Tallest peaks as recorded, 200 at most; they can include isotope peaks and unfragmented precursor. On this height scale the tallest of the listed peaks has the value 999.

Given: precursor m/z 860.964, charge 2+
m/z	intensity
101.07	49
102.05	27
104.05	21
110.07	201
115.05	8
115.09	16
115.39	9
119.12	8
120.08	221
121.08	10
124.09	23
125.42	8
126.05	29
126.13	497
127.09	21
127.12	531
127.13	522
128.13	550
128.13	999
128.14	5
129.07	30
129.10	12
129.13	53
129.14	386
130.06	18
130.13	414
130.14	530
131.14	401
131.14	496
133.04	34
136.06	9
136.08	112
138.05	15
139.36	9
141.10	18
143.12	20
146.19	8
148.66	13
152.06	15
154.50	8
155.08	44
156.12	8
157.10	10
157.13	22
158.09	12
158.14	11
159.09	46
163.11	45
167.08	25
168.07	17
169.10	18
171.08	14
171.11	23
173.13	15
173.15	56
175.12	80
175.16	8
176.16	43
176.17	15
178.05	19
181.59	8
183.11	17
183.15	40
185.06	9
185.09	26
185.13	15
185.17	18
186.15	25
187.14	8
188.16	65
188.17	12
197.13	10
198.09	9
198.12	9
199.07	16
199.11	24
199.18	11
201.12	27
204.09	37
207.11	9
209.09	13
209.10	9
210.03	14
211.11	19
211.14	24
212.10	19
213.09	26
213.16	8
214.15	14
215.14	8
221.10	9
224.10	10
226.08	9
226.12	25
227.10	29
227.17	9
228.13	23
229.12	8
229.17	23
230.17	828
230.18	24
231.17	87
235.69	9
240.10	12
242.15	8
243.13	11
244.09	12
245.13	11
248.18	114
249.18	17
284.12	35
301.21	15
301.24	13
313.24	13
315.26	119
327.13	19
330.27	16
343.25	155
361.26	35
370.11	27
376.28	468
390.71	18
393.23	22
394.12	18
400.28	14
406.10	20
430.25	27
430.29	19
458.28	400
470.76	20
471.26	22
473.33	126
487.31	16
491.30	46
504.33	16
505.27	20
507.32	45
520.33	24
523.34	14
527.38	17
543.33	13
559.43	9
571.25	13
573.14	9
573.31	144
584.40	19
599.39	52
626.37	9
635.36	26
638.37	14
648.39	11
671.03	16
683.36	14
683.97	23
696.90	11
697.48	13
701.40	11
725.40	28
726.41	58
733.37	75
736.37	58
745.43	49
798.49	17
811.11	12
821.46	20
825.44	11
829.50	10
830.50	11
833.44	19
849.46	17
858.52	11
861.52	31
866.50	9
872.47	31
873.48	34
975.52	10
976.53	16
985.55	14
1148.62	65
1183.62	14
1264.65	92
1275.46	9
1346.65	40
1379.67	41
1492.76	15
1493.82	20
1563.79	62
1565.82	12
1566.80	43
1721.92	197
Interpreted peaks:
  376.28 y1 +K[TMT6plex]
  491.30 y2 +D
  638.37 y3 +F
  725.40 y4 +S
  872.47 y5 +F
  985.55 y6 +I
  1148.62 y7 +Y
  343.25 b1 +[TMT6plex]-L
  458.28 b2 +N[Deamidated]
  573.31 b3 +D
  736.37 b4 +Y
  849.46 b5 +I
  315.26 a1
  430.29 a2
  821.46 a5
  394.12 internal N[Deamidated]DY
  120.08 Imm-F
  136.08 Imm-Y
  230.17 tag ion
  126.13 reporter ion
  127.12 reporter ion
  127.13 reporter ion
  128.13 reporter ion
  128.13 reporter ion
  128.14 reporter ion
  129.13 reporter ion
  129.14 reporter ion
  130.13 reporter ion
  130.14 reporter ion
  131.14 reporter ion
  131.14 reporter ion
  121.08 Imm-F 13C
  231.17 tag ion 13C
  873.48 y5 13C
Peptide call: [TMT6plex]-LN[Deamidated]DYIFSFDK[TMT6plex] (confidence 99%)
Modifications: a TMT 6/10/11-plex tag on the N-terminus, deamidation on N2 and a TMT 6/10/11-plex tag on K10 | Theoretical neutral mass: 1719.9125 Da | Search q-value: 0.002 | From protein: Arginine--tRNA ligase, cytoplasmic (RARS1, P54136) | Location: 513-522 | Neutral mass: 1719.913 Da | Order not shown by the fragments: none

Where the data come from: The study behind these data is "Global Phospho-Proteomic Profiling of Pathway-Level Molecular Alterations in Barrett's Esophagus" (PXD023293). Species: Homo sapiens. Experimental condition: material: esophageal biopsy; multiplexed: Barrett's esophagus, paired adjacent normal and non-Barrett's control biopsies. The peptides come from proteins digested with trypsin. Tandem mass spectra were obtained on Q Exactive HF-X. Fragment m/z values are singly charged equivalents where a charge could be assigned, and as recorded otherwise.